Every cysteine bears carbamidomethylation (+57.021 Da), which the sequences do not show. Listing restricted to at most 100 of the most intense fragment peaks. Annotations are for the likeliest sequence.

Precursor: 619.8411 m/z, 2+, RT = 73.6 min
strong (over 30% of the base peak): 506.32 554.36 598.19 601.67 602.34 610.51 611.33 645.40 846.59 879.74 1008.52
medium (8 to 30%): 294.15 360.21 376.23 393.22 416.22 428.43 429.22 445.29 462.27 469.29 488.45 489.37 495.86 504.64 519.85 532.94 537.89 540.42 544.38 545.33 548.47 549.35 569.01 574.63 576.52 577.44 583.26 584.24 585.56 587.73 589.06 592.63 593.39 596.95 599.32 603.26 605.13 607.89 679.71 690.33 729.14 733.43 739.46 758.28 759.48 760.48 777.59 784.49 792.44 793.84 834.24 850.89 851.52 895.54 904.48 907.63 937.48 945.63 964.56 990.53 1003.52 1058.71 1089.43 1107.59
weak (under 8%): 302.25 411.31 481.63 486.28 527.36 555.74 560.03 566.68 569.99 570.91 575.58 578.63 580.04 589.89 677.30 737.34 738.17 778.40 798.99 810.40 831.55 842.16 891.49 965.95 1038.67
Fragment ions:
  462.27 y4
  549.35 y5 +S
  733.43 y7 +LA
  846.59 y8 +L
  945.63 y9 +V
  1058.71 y10 +I
  294.15 b2 +[Carbamyl]-HI
  393.22 b3 +V
  506.32 b4 +L
  777.59 b7 +LAS
  445.29 y4-17
  488.45 b4-18
  610.51 precursor-18(2+)
Candidates, best first:
1. [Carbamyl]-HIVLLASGEEK, 0.85
2. another sequence or form, 0.15
Modified residues: carbamylation on the N-terminus; Mass error: +0.8 ppm; Share of listed intensity explained: 21%; Bonds covered: 6 of 10; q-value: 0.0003; Residues whose order the peaks leave open: L5-A6, G8-K11

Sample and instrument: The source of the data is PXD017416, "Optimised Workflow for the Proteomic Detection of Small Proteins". Source species: Bacillus subtilis subsp. subtilis str. 168. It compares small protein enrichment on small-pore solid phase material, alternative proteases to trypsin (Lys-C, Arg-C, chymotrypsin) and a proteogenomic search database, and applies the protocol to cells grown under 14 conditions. Sample conditions: strain: 168 trp+; material: cells; extract: Lys-C digest; method: LTQ Orbitrap Elite, CID. Digestion protease: trypsin. Fragmentation mode: CID. Fragment m/z values are accurate only to about 0.5.